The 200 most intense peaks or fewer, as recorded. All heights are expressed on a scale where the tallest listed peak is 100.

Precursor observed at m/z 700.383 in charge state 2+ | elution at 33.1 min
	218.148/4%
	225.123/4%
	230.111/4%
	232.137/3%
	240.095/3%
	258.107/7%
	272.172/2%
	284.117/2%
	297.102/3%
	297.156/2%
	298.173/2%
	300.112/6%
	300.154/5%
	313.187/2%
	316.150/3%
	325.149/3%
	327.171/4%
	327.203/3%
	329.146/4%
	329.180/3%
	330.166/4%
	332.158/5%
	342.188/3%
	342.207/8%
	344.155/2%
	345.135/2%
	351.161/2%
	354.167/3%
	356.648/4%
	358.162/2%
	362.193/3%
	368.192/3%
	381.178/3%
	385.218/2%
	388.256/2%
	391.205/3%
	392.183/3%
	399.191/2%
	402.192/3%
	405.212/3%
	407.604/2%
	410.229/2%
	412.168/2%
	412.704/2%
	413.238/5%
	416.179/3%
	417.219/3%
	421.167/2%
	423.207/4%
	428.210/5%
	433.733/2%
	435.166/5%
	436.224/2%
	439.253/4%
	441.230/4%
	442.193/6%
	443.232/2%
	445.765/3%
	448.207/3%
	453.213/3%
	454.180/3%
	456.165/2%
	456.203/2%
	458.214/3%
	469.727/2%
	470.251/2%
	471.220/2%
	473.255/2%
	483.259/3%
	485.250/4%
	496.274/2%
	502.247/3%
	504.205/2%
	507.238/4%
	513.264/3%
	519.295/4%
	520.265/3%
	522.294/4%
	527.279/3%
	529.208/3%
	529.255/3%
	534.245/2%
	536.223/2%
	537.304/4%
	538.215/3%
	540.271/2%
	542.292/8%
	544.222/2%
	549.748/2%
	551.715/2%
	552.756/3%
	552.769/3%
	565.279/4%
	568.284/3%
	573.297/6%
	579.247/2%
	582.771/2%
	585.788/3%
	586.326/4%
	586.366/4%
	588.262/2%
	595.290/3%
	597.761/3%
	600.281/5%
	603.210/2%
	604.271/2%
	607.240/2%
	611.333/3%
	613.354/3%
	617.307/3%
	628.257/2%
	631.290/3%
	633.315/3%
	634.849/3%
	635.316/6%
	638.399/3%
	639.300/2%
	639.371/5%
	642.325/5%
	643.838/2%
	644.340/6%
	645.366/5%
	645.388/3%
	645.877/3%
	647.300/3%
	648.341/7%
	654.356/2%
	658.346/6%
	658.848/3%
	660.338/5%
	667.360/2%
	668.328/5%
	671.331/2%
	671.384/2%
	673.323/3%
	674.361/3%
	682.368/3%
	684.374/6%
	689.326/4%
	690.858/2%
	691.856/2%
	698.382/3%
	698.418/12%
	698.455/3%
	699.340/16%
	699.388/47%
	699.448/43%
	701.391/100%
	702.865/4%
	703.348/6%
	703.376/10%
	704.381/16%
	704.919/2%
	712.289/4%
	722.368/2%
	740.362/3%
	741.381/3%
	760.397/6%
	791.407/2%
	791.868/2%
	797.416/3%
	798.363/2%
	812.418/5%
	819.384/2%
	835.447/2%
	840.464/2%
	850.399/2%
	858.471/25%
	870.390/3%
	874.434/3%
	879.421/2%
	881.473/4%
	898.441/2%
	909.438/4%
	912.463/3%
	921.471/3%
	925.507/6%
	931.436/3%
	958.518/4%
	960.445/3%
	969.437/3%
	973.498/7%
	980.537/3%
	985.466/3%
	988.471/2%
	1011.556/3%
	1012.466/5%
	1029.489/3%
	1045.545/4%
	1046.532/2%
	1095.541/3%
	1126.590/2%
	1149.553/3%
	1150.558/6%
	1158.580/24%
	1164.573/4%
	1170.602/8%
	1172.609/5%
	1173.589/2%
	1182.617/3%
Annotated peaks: y2 +AK 218.148 | y5 +VMA 519.295 | y6 +E 648.341 | y8 +PL 858.471 | y9 +D 973.498 | y11 +GQ 1158.580 | y12(2+) +K 643.838 | b5 542.292 | b8 +PLE 881.473 | b9 +V 980.537 | b11 +MA 1182.617 | y8-H2O 840.464
Matches:
1. LKGQDPLEVMAAK (prob. 0.99)
Mods: none; Bond coverage: 8 of 12; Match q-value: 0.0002; Observed mass: 1398.751 Da; Residues the ladder does not order: G3-Q4, P6-L7, M10-A11, A12-K13

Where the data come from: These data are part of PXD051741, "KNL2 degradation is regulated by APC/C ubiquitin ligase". This one is from Arabidopsis thaliana. Conditions of this sample: extract: IgG bead affinity purification, in-gel tryptic digest. The protein sample was treated with trypsin for digestion. Instrument | maXis.